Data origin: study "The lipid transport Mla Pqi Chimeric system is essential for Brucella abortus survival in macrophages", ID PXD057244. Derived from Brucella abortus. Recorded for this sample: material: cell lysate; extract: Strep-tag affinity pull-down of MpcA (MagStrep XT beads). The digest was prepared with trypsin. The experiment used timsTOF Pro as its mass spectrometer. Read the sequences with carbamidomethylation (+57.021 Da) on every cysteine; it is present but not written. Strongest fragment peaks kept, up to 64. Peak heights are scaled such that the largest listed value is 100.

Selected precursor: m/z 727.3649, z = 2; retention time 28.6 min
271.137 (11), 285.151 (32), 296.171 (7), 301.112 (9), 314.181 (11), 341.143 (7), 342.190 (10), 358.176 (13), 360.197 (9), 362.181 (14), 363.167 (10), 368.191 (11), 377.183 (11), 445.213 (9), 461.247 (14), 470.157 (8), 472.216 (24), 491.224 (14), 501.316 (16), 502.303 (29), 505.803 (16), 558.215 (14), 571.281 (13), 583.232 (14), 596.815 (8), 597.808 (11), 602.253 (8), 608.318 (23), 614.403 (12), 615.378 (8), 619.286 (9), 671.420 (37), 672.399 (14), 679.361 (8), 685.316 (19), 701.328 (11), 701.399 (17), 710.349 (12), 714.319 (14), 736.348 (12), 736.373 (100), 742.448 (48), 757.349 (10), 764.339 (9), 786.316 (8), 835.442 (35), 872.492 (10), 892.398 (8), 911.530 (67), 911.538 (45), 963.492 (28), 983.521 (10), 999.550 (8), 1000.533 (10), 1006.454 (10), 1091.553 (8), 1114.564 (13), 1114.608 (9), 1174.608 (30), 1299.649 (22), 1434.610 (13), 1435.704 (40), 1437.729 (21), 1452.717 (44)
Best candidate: FNTQQVGAFTQGR
Reliability: 99%
Formula: C63H96N20O20
Monoisotopic mass: 1452.7110 Da
Mass error: +2.9 ppm
Explained intensity: 32%
Bonds covered: 9 of 12
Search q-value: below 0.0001
Protein match: Heme transporter BhuA (bhuA, Q576D7)
Location: 367-379
Species: Brucella abortus
Neutral mass: 1452.715 Da
Order not shown by the fragments: F1-N2, Q11-R13
What each peak is:
342.19  y3-H2O
360.20  y3
363.17  b3
377.18  int(FTQ)
461.25  y4
472.22  int(NTQQ)
491.22  b4
596.82  y11++
602.25  b5-NH3
608.32  y5
619.29  b5
679.36  y6
701.33  b6-NH3
736.37  y7
757.35  b7-H2O
835.44  y8
963.49  y9
1091.55  y10
1174.61  y11-H2O